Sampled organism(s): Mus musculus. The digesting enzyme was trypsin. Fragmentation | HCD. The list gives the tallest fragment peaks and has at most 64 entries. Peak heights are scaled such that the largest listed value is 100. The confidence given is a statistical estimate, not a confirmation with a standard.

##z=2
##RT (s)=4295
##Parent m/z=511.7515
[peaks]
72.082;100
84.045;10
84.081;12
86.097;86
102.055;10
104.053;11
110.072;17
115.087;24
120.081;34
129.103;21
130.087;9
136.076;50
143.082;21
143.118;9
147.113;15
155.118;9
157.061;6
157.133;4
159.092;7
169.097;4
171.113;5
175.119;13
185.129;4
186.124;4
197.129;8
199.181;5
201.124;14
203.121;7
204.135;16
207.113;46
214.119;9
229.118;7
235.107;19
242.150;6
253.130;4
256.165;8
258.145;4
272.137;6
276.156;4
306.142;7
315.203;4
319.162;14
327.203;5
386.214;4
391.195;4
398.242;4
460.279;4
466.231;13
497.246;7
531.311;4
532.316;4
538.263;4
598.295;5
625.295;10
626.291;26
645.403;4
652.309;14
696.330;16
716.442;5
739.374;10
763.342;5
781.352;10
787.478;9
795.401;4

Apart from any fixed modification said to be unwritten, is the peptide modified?
No.

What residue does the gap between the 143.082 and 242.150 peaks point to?
A residue mass of 99.068, that of valine (V), matches the observed gap of 99.068.

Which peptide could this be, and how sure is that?
1. AAVEWFDGK (confident, 99%)

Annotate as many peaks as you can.
147.11 y1; 204.14 y2; 319.16 y3; 466.23 y4; 652.31 y5; 781.35 y6; 143.08 b2; 242.15 b3; 129.10 y1-H2O; 130.09 y1-NH3; 186.12 y2-H2O; 763.34 y6-H2O; 115.09 a2; 72.08 Imm-V; 84.05 Imm-E-H2O; 84.08 Imm-K-NH3; 102.06 Imm-E; 120.08 Imm-F; 159.09 Imm-W

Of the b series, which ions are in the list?
b2 and b3.